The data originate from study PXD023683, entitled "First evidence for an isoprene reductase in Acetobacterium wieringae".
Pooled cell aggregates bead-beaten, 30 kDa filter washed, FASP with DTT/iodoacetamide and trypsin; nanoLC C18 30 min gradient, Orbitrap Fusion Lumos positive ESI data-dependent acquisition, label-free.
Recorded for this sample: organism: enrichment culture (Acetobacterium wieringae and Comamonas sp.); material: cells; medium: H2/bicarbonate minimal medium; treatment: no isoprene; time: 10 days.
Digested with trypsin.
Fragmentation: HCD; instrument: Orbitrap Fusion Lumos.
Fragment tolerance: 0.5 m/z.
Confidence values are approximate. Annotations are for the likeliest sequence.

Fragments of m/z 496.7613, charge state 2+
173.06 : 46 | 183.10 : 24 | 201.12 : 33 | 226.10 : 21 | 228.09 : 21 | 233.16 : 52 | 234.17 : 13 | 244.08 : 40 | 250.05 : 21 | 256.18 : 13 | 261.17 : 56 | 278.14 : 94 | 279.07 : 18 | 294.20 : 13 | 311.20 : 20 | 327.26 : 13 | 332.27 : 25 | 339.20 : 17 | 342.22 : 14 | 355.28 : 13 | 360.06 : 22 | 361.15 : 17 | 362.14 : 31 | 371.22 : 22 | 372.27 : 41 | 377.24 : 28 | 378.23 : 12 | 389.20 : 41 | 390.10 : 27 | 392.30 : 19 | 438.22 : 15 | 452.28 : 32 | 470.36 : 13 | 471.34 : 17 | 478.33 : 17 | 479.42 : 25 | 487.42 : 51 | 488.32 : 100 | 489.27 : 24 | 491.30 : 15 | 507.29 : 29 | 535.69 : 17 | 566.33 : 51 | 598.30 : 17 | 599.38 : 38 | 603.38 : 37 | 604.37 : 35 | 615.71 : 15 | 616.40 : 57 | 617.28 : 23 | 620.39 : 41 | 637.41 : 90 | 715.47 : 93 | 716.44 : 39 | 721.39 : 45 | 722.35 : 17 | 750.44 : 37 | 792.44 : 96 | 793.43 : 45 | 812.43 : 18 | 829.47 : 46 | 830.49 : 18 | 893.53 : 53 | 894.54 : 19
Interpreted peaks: y2 at 261.17; y3 at 389.20; y4 at 488.32; y5 at 616.40; y6 at 715.47; y7 at 829.47; b2 at 278.14; b3 at 377.24; y3-H2O at 371.22; y7-NH3 at 812.43; a2 at 250.05; y4 isotope at 489.27; y5 isotope at 617.28; y6 isotope at 716.44; y7 isotope at 830.49
Plausible peptides:
* YNVQVQNK [99%]
Chemical formula: C43H69N13O14 | Precursor error: -0.7 ppm | Intensity explained: 32% | Cleavages seen: 6 of 7 | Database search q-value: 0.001 | Order not shown by the fragments: N7-K8